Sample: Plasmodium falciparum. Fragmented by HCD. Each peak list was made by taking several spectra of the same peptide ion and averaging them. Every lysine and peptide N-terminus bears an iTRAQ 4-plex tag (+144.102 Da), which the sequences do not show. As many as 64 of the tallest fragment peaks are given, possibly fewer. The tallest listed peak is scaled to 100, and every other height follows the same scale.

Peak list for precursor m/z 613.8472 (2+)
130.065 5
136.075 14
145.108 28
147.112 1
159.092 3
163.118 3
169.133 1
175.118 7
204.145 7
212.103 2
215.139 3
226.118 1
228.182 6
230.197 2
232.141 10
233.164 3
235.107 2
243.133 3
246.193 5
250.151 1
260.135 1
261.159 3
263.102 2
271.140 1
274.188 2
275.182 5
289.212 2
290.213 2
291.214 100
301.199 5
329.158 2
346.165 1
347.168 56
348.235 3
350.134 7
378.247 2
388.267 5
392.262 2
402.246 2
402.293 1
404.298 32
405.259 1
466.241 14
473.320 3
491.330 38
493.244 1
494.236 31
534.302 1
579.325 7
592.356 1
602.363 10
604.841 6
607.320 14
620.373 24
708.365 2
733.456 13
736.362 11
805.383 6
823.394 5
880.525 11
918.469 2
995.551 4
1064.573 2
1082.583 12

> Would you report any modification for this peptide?
No modifications to list.

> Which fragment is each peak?
291.214 = y1; 404.298 = y2; 491.330 = y3; 620.373 = y4; 733.456 = y5; 880.525 = y6; 995.551 = y7; 232.141 = b1; 347.168 = b2; 494.236 = b3; 607.320 = b4; 736.362 = b5; 823.394 = b6; 274.188 = y1-17; 473.320 = y3-18; 602.363 = y4-18; 329.158 = b2-18; 805.383 = b6-18; 918.469 = b7-18; 204.145 = a1; 466.241 = a3; 579.325 = a4; 708.365 = a5; 604.841 = precursor-18^2; 215.139 = internal-LE-28; 233.164 = internal-FL-28; 235.107 = internal-DF-28; 243.133 = internal-LE; 261.159 = internal-FL; 263.102 = internal-DF; 145.108 = whole tag

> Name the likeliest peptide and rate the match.
1. SDFLESIK	99%

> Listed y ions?
y1, y2, y3, y4, y5, y6 and y7.

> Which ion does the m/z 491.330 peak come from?
That peak, m/z 491.330, is y3: the last 3 residues (SIK), charge 1+.

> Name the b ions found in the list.
b1, b2, b3, b4, b5 and b6.